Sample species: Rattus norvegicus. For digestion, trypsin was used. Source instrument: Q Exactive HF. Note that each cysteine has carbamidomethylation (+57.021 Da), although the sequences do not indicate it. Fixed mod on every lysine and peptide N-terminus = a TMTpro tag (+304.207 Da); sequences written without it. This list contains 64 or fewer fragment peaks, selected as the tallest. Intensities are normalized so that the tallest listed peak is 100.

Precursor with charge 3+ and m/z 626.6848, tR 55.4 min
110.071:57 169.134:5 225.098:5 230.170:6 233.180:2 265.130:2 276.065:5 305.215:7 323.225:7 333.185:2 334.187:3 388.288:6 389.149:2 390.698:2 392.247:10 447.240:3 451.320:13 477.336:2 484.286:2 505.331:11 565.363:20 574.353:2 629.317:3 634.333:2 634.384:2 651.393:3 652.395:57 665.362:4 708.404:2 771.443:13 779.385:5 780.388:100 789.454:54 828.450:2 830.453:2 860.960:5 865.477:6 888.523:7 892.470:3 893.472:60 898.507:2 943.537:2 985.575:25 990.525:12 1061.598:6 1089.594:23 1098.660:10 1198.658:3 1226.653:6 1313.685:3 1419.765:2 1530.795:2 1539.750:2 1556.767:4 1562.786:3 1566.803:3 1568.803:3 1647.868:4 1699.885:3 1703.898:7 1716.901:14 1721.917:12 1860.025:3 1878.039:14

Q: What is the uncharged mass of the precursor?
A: By the relation M = (m/z − 1.00728) × 3, M is 1877.033 Da.

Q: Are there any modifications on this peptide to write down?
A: No, nothing to report.

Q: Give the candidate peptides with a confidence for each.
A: SICDLPVHSNK, 0.99

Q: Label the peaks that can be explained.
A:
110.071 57 H immonium
169.134 5 none
225.098 5 HS internal
230.170 6 none
233.180 2 none
265.130 2 none
276.065 5 CD internal
305.215 7 intact tag
323.225 7 none
333.185 2 none
334.187 3 PVH internal
388.288 6 none
389.149 2 ICD internal
390.698 2 none
392.247 10 b(1)+
447.240 3 none
451.320 13 y(1)+
477.336 2 a(2)+
484.286 2 y(6)-H2O++
505.331 11 b(2)+
565.363 20 y(2)+
574.353 2 none
629.317 3 none
634.333 2 none
634.384 2 y(3)-H2O+
651.393 3 none
652.395 57 y(3)+
665.362 4 b(3)+
708.404 2 none
771.443 13 y(4)-H2O+
779.385 5 none
780.388 100 b(4)+
789.454 54 y(4)+
828.450 2 none
830.453 2 none
860.960 5 none
865.477 6 a(5)+
888.523 7 y(5)+
892.470 3 none
893.472 60 b(5)+
898.507 2 none
943.537 2 none
985.575 25 y(6)+
990.525 12 b(6)+
1061.598 6 a(7)+
1089.594 23 b(7)+
1098.660 10 y(7)+
1198.658 3 a(8)+
1226.653 6 b(8)+
1313.685 3 b(9)+
1419.765 2 none
1530.795 2 none
1539.750 2 none
1556.767 4 none
1562.786 3 none
1566.803 3 none
1568.803 3 none
1647.868 4 none
1699.885 3 none
1703.898 7 none
1716.901 14 none
1721.917 12 none
1860.025 3 none
1878.039 14 parent+

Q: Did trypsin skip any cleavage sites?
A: None were missed.

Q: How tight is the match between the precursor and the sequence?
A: The m/z calculates to 626.6848, so the error is 0.0 ppm.